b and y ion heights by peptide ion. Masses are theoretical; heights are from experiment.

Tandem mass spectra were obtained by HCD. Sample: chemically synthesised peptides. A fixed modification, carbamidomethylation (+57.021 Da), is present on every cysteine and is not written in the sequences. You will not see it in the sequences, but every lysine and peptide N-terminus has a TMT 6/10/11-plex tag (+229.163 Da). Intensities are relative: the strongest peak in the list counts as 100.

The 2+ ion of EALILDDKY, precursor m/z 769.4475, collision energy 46
359.213 | 74 (b1)
430.250 | 100 (b2)
539.339 | 32 (y2)
543.334 | 76 (b3)
654.366 | 12 (y3)
656.418 | 21 (b4)
769.393 | 4 (y4)
882.477 | 6 (y5)
884.529 | 6 (b6)
995.561 | 2 (y6)
999.556 | 5 (b7)

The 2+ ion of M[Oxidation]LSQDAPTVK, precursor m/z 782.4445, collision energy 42
376.276 | 100 (y1)
377.206 | 29 (b1)
475.344 | 37 (y2)
490.290 | 6 (b2)
576.392 | 8 (y3)
577.322 | 3 (b3)
673.445 | 96 (y4)
744.482 | 64 (y5)
820.407 | 8 (b5)
859.509 | 14 (y6)
891.444 | 4 (b6)
987.567 | 6 (y7)
1074.599 | 10 (y8)
1089.545 | 1 (b8)
1187.683 | 6 (y9)

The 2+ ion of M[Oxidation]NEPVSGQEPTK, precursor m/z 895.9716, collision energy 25
376.276 | 19 (y1)
377.206 | 17 (b1)
477.323 | 3 (y2)
491.249 | 7 (b2)
574.376 | 100 (y3)
620.291 | 66 (b3)
703.419 | 18 (y4)
816.412 | 15 (b5)
903.444 | 10 (b6)
975.531 | 26 (y7)
1074.599 | 4 (y8)
1088.524 | 10 (b8)
1171.652 | 79 (y9)
1217.567 | 52 (b9)
1300.695 | 6 (y10)
1414.738 | 11 (y11)

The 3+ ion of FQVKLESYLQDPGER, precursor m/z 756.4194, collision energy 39
175.119 | 15 (y1)
287.135 | 1 (y5^2+)
377.239 | 6 (b1)
458.236 | 100 (y4)
481.315 | 6 (b4^2+)
505.297 | 7 (b2)
537.857 | 3 (b5^2+)
602.379 | 9 (b6^2+)
604.366 | 3 (b3)
645.895 | 7 (b7^2+)
727.426 | 5 (b8^2+)
783.968 | 2 (b9^2+)
847.998 | 2 (b10^2+)
905.511 | 9 (b11^2+)

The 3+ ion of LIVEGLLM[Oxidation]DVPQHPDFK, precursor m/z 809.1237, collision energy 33
343.254 | 11 (b1)
368.216 | 6 (y4^2+)
376.276 | 6 (y1)
436.745 | 31 (y5^2+)
456.338 | 12 (b2)
500.774 | 2 (y6^2+)
523.344 | 26 (y2)
549.301 | 74 (y7^2+)
555.407 | 12 (b3)
598.835 | 40 (y8^2+)
638.371 | 6 (y3)
684.449 | 12 (b4)
729.866 | 3 (y10^2+)
735.424 | 100 (y4)
741.471 | 11 (b5)
845.974 | 9 (b13^2+)
854.555 | 26 (b6)
871.461 | 2 (y13^2+)
872.483 | 9 (y5)
952.013 | 3 (b15^2+)
967.639 | 15 (b7)
985.516 | 2 (y15^2+)
1000.541 | 2 (y6)
1097.594 | 25 (y7)
1114.674 | 2 (b8)
1229.701 | 15 (b9)
1328.770 | 12 (b10)
1553.881 | 2 (b12)

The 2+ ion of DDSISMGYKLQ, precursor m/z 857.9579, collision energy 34
147.076 | 16 (y1)
260.160 | 2 (y2)
345.197 | 56 (b1)
460.224 | 100 (b2)
547.256 | 45 (b3)
617.418 | 22 (y3)
660.340 | 28 (b4)
728.381 | 67 (b9^2+)
747.372 | 29 (b5)
780.482 | 9 (y4)
784.923 | 31 (b10^2+)
837.503 | 24 (y5)
878.413 | 15 (b6)
935.434 | 18 (b7)
968.544 | 13 (y6)
1055.576 | 23 (y7)
1098.497 | 13 (b8)
1168.660 | 4 (y8)
1255.692 | 12 (y9)
1370.719 | 4 (y10)

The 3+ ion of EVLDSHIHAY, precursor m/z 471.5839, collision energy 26
182.081 | 44 (y1)
253.118 | 29 (y2)
320.664 | 12 (y5^2+)
359.213 | 13 (b1)
364.180 | 60 (y6^2+)
390.177 | 16 (y3)
421.693 | 5 (y7^2+)
455.745 | 49 (b6^2+)
458.281 | 59 (b2)
503.261 | 17 (y4)
512.287 | 26 (b7^2+)
571.365 | 19 (b3)
580.817 | 86 (b8^2+)
616.335 | 39 (b9^2+)
640.320 | 12 (y5)
686.392 | 100 (b4)
727.352 | 13 (y6)
773.424 | 32 (b5)
842.379 | 18 (y7)
910.483 | 19 (b6)
1023.567 | 37 (b7)

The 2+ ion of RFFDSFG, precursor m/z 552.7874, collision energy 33
223.108 | 12 (y2)
310.140 | 1 (y3)
386.271 | 2 (b1)
398.221 | 100 (b4^2+)
441.737 | 18 (b5^2+)
515.271 | 12 (b6^2+)
795.435 | 5 (b4)
882.467 | 4 (b5)

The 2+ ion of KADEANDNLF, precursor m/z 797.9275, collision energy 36
166.086 | 3 (y1)
279.170 | 2 (y2)
487.290 | 8 (b5^2+)
544.311 | 16 (b6^2+)
587.428 | 7 (b1)
601.825 | 100 (b7^2+)
658.465 | 2 (b2)
658.846 | 61 (b8^2+)
715.388 | 5 (b9^2+)
773.492 | 12 (b3)
902.535 | 7 (b4)
973.572 | 5 (b5)
1087.615 | 6 (b6)
1202.642 | 9 (b7)
1316.685 | 6 (b8)

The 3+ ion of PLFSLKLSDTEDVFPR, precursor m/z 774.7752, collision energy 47
175.119 | 41 (y1)
210.124 | 4 (y3^2+)
272.172 | 47 (y2)
327.223 | 6 (b1)
419.240 | 14 (y3)
440.307 | 42 (b2)
518.309 | 100 (y4)
572.878 | 13 (b6^2+)
587.375 | 24 (b3)
629.420 | 6 (b7^2+)
633.336 | 12 (y5)
672.936 | 3 (b8^2+)
674.407 | 24 (b4)
730.450 | 9 (b9^2+)
762.378 | 4 (y6)
787.492 | 10 (b5)
863.426 | 27 (y7)
903.008 | 8 (b12^2+)
1065.485 | 6 (y9)
1178.569 | 5 (y10)

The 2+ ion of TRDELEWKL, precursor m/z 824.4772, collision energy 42
331.218 | 29 (b1)
487.319 | 51 (b2)
489.360 | 80 (y2)
602.346 | 100 (b3)
675.439 | 92 (y3)
731.389 | 54 (b4)
758.930 | 25 (b8^2+)
804.482 | 34 (y4)
844.473 | 16 (b5)
917.566 | 25 (y5)
973.515 | 89 (b6)
1046.608 | 20 (y6)
1159.594 | 28 (b7)
1161.635 | 20 (y7)

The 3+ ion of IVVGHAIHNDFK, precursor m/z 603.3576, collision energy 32
343.254 | 7 (b1)
368.239 | 67 (b5^2+)
376.276 | 15 (y1)
403.758 | 84 (b6^2+)
442.323 | 9 (b2)
445.240 | 100 (y5^2+)
460.300 | 19 (b7^2+)
501.782 | 13 (y6^2+)
523.344 | 41 (y2)
528.829 | 23 (b8^2+)
537.301 | 9 (y7^2+)
541.391 | 9 (b3)
585.851 | 14 (b9^2+)
598.413 | 24 (b4)
605.830 | 4 (y8^2+)
634.341 | 4 (y9^2+)
638.371 | 35 (y3)
643.364 | 20 (b10^2+)
683.875 | 4 (y10^2+)
716.899 | 5 (b11^2+)
733.409 | 9 (y11^2+)
735.471 | 22 (b5)
752.414 | 85 (y4)
806.509 | 45 (b6)
889.473 | 42 (y5)
919.593 | 46 (b7)
1002.557 | 7 (y6)
1073.594 | 3 (y7)